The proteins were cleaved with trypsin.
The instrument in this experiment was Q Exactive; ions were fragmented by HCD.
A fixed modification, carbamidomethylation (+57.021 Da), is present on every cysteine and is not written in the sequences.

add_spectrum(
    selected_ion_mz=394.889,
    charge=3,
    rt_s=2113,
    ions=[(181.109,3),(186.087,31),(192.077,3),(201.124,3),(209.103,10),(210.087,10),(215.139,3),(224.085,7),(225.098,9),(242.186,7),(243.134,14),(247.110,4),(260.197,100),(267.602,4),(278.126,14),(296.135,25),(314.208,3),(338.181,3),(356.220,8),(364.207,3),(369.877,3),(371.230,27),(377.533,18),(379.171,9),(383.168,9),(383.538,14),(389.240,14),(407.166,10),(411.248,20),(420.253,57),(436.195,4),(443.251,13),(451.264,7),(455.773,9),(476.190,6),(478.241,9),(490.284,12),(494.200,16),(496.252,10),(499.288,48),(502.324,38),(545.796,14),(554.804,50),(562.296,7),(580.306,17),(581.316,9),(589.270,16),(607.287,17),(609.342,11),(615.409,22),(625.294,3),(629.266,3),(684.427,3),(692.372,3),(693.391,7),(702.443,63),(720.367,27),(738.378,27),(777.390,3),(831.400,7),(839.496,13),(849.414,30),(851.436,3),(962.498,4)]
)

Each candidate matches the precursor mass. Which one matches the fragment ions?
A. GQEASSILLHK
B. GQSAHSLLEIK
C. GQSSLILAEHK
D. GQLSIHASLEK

B (GQSAHSLLEIK). Matches (b and y ions) = 2 for A, 10 for B, 3 for C and 3 for D.

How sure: 99%
Peak assignments: AH-CO internal 181.109 | b2 186.087 | SL internal 201.124 | AH internal 209.103 | LE-CO internal 215.139 | HS internal 225.098 | y2-H2O 242.186 | LE internal 243.134 | y2 260.197 | SAH-H2O internal 278.126 | SAH internal 296.135 | SLL internal 314.208 | HSL internal 338.181 | LLE internal 356.220 | y3-H2O 371.230 | SAHS internal 383.168 | y3 389.240 | y7-H2O^2 411.248 | y7^2 420.253 | SLLE internal 443.251 | HSLL internal 451.264 | y8^2 455.773 | y9-H2O^2 490.284 | y9^2 499.288 | y4 502.324 | y10-NH3^2 554.804 | y5 615.409 | y6-H2O 684.427 | y6 702.443 | b8-NH3 777.390 | y7 839.496